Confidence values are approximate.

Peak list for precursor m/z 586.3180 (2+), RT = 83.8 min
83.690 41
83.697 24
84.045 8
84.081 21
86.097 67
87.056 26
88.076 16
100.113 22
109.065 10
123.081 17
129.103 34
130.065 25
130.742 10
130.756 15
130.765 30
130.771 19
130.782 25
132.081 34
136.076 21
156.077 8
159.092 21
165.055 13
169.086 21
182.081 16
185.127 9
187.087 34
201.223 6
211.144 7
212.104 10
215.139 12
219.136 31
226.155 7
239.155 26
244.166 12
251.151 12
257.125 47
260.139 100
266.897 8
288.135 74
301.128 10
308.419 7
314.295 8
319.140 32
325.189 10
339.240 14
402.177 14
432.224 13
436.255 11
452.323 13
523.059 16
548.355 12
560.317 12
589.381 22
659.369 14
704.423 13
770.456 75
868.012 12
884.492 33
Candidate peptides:
1. TWNPLKLHY, 99%
Mods: none; Formula: C57H82N14O13; Error: +2.4 ppm; Intensity explained: 47%; Backbone bonds with an ion: 6 of 8; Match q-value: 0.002; Protein: Golgi phosphoprotein 3 (GOLPH3, Q9H4A6); Position in protein: 160-168; Species: Homo sapiens
Explained peaks: 84.081 = Imm-K-NH3; 86.097 = Imm-L/I; 87.056 = Imm-N; 136.076 = Imm-Y; 159.092 = Imm-W; 182.081 = y1; 260.139 = a2; 288.135 = b2; 301.128 = y2-H2O; 319.140 = y2; 325.189 = int. NPL; 339.240 = int. PLK; 402.177 = b3; 432.224 = y3; 452.323 = int. PLKL; 560.317 = y4; 589.381 = int. PLKLH; 770.456 = y6; 884.492 = y7

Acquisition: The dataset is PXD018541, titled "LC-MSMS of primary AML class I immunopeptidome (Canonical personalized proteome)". Source organism: Homo sapiens. Recorded for this sample: material: leukemic blasts; clinical group: acute myeloid leukemia; extract: MHC class I peptides. No protease step here; the peptides were measured undigested. Analysis was carried out on Q Exactive HF.